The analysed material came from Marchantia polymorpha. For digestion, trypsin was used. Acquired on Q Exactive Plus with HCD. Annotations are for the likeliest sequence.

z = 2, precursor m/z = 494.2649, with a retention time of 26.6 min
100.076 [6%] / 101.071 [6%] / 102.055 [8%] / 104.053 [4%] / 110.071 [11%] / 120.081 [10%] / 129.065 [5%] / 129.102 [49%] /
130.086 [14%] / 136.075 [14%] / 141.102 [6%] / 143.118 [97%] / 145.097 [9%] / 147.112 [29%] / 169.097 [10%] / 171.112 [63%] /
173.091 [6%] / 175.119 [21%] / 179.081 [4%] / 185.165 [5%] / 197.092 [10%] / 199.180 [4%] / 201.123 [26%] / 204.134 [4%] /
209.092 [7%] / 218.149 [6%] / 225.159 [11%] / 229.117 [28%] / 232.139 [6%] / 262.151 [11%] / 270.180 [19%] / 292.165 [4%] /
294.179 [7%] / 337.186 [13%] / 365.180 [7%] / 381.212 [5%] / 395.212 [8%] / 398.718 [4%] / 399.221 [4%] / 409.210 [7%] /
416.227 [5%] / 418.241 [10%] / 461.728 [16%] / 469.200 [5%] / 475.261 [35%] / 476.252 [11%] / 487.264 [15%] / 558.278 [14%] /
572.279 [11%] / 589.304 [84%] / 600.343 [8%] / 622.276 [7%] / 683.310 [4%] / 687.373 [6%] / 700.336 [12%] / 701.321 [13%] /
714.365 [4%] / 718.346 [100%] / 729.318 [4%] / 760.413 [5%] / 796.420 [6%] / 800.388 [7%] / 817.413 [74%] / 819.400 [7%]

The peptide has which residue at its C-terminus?
It is arginine (R).

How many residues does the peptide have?
Peptide length = 10 residues.

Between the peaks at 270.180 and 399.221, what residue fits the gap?
The spacing of 129.041 matches glutamate (E), whose residue mass is 129.043.

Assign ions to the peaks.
[(102.055, "Imm-E"), (143.118, "a2"), (171.112, "b2"), (175.119, "y1"), (201.123, "internal VE-CO"), (229.117, "internal VE"), (262.151, "y2"), (270.180, "b3"), (381.212, "b4-H2O"), (399.221, "b4"), (409.210, "y8++"), (418.241, "y4"), (475.261, "y5"), (572.279, "y6-NH3"), (589.304, "y6"), (700.336, "y7-H2O"), (701.321, "y7-NH3"), (718.346, "y7"), (800.388, "y8-NH3"), (817.413, "y8")]

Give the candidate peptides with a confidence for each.
GIVENGGVSR
Conf.: very high
Lower-ranked matches: none in contention

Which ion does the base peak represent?
Identity of m/z 718.346: y7 - the last 7 residues (ENGGVSR), charge 1+.